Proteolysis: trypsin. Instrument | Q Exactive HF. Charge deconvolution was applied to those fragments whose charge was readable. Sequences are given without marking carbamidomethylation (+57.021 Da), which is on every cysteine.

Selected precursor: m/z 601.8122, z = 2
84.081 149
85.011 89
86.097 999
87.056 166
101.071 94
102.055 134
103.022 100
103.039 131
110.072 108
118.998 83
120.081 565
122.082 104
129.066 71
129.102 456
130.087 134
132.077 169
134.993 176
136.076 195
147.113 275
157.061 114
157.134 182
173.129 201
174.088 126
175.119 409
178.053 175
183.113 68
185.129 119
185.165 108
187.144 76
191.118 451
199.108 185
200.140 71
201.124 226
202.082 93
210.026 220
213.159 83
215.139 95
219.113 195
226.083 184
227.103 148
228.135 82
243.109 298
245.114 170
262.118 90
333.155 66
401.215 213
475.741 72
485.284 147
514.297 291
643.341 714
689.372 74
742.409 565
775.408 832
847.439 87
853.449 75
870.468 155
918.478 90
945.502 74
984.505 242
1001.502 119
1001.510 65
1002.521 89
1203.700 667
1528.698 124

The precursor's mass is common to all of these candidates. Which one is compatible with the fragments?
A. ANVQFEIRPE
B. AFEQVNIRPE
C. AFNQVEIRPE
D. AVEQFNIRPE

Pick C, AFNQVEIRPE. How many b and y ions match? 5 for A, 5 for B, 9 for C and 4 for D.

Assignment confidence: 0.99
Peak labels:
86.097 Imm-L/I
87.056 Imm-N
101.071 Imm-Q
102.055 Imm-E
120.081 Imm-F
191.118 a2
219.113 b2
227.103 y2-H2O
245.114 y2
333.155 b3
401.215 y3
514.297 y4
643.341 y5
742.409 y6
853.449 y7-NH3
870.468 y7
984.505 y8